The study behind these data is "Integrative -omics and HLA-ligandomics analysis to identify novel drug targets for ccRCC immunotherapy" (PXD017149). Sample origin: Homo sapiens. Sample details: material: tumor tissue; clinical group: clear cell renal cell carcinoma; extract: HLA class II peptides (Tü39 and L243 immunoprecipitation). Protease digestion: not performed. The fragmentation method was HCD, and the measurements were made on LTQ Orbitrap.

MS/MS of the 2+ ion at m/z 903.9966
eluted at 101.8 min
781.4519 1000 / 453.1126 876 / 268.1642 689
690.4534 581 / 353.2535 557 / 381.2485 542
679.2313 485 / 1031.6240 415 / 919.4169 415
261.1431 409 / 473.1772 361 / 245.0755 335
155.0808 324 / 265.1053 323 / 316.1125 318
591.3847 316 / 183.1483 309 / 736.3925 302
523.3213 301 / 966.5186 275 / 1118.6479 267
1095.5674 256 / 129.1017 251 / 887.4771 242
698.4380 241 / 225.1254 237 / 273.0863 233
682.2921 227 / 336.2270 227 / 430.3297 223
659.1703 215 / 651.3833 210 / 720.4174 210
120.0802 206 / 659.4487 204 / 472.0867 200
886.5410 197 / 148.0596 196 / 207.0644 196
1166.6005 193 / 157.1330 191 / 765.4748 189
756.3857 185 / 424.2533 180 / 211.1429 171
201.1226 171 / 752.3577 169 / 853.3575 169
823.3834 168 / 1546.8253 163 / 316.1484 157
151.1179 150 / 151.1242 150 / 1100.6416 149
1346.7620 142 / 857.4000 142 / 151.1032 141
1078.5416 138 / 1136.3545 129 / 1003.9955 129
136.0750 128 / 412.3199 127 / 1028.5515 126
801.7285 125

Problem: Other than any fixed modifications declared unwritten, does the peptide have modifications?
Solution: Modifications to report: none.

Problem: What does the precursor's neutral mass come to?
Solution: 1805.979 Da = 2 × (m/z − 1.00728).

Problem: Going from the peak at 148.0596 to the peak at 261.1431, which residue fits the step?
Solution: A difference of 113.0835 is observed; it matches leucine or isoleucine (L/I), residue mass 113.0841.

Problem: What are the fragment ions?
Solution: 148.0596 = y1, 155.0808 = b2, 261.1431 = y2, 268.1642 = b3, 316.1125 = internal DEA, 316.1484 = internal SLD, 353.2535 = a4, 381.2485 = b4, 424.2533 = internal PIVN, 523.3213 = internal PIVNV, 591.3847 = b6, 651.3833 = internal PIVNVQ, 690.4534 = b7, 886.5410 = b9-17, 1031.6240 = b10, 1100.6416 = b11-18, 1118.6479 = b11, 1346.7620 = b13, 1546.8253 = b15

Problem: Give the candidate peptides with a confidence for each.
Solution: GPILPIVNVQSLDEAIE
Confidence: confident

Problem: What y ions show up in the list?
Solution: y1 and y2.